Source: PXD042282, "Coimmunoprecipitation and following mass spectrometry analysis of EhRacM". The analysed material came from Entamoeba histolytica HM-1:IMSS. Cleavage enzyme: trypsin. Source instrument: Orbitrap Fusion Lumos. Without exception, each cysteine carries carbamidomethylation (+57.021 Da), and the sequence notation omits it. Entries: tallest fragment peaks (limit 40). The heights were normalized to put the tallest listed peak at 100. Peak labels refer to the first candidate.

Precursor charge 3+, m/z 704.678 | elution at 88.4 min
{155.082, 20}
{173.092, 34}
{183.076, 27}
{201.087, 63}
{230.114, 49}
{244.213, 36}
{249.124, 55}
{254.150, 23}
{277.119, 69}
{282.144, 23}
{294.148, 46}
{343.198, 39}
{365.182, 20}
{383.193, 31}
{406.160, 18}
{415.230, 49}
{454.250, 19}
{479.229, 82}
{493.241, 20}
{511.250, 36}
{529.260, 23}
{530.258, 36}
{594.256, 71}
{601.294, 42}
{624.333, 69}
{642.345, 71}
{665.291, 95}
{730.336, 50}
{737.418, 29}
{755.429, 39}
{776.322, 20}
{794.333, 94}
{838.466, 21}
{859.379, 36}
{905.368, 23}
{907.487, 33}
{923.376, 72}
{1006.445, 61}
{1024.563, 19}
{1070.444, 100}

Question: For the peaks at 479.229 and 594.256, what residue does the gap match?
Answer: The step is 115.027; aspartate (D) has residue mass 115.027 and matches it.

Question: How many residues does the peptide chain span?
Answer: It has 19 residues.

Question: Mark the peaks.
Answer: 294.148 y2 | 479.229 y4 | 594.256 y5 | 665.291 y6 | 794.333 y7 | 923.376 y8 | 1070.444 y9 | 201.087 b2 | 529.260 b5 | 642.345 b6 | 755.429 b7 | 277.119 y2-NH3 | 415.230 y4-CH4SO | 530.258 y5-CH4SO | 601.294 y6-CH4SO | 730.336 y7-CH4SO | 776.322 y7-H2O | 859.379 y8-CH4SO | 905.368 y8-H2O | 1006.445 y9-CH4SO | 183.076 b2-H2O | 282.144 b3-H2O | 383.193 b4-H2O | 511.250 b5-H2O | 624.333 b6-H2O | 737.418 b7-H2O | 838.466 b8-H2O | 1024.563 b10-H2O | 173.092 a2 | 230.114 int(TQ) | 343.198 int(TQL) | 406.160 int(FEE)

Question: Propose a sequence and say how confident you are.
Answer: EAVTQLLTSVFEEADGQM(ox)K - 99%

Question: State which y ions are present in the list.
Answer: y2, y4, y5, y6, y7, y8 and y9.

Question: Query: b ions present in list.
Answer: b2, b5, b6 and b7.

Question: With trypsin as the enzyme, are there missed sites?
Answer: Zero missed sites.

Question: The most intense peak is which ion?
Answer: m/z 1070.444 is due to y9, that is, the last 9 residues (FEEADGQMK), charge 1+.